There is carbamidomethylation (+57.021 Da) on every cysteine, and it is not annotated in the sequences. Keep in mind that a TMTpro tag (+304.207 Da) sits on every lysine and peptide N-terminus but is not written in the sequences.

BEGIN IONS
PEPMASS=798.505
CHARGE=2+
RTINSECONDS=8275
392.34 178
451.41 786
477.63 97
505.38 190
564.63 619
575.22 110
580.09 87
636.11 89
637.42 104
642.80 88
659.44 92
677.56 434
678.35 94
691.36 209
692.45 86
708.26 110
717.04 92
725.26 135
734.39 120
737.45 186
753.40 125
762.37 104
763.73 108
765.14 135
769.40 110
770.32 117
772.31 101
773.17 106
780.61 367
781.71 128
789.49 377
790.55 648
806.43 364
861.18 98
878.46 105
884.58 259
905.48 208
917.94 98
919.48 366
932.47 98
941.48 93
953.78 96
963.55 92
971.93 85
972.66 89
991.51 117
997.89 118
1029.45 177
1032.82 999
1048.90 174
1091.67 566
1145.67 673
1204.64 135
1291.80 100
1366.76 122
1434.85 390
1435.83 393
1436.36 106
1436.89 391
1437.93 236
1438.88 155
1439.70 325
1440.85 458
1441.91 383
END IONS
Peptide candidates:
1) SIWDLLLK [95%]
2) SLWDILLK [5%]
Modifications: only the fixed ones; Calculated monoisotopic mass: 1594.9944 Da; Matched intensity: 48%; Backbone bonds with an ion: 7 of 7; Measured neutral mass: 1594.995 Da
Fragment matches, assuming the first: 1032.82 b6 | 451.41 y1 | 1145.67 b7 | 790.55 y4 | 564.63 y2 | 1091.67 y6 | 677.56 y3 | 789.49 precursor-H2O(2+) | 919.48 b5 | 806.43 b4 | 691.36 b3 | 905.48 y5 | 505.38 b2 | 392.34 b1 | 1204.64 y7 | 659.44 y3-H2O | 692.45 b3 M+1

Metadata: Sample organism: Mus musculus. Recorded for this sample: material: retina; mixed conditions: nine mouse strains at 4, 12 and 18 months, both sexes, plus pooled carrier channel. The digesting enzyme was trypsin. Instrument used: Orbitrap Eclipse. Fragmentation used: CID. Fragments were measured at unit resolution, so match them within 0.5 m/z.